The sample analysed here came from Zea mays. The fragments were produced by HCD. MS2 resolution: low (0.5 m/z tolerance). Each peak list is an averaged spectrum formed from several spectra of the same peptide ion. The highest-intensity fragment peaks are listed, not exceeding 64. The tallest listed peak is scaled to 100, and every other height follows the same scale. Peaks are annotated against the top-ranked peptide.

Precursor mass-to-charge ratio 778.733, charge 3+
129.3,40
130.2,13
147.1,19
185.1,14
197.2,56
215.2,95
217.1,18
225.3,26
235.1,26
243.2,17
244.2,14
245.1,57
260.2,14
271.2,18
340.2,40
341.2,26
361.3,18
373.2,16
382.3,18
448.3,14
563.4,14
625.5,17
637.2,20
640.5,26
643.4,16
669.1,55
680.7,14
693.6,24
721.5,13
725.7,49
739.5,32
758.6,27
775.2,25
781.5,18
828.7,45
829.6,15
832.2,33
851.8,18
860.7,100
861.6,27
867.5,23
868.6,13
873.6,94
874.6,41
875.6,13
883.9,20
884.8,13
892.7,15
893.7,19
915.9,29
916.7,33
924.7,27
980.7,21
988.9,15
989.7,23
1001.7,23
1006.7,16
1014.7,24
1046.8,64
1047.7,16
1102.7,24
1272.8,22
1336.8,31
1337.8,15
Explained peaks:
  860.7 y16^2
  215.2 a2
  873.6 y8
  1046.8 y19^2
  669.1 y12^2
  725.7 y13^2
  874.6 y8 13C
  340.2 b3-H2O
  832.2 y15^2
  1336.8 y12
  924.7 y17^2
  775.2 y14^2
  1102.7 y10
  1001.7 y9
  147.1 y1
  361.3 y3
  625.5 y11^2
  243.2 b2 or y2-NH3
  988.9 y18^2
  1337.8 y12 13C
  448.3 y4
  260.2 y2
Candidate: EIDEQGNVISM(ox)TKPTNLSTLK, probability 0.99
Modified residues: oxidation on M11
Formula: C98H168N26O37S
Matched intensity: 47%
Bond coverage: 16 of 20
Order taken from the database: E1-I2, P14-L17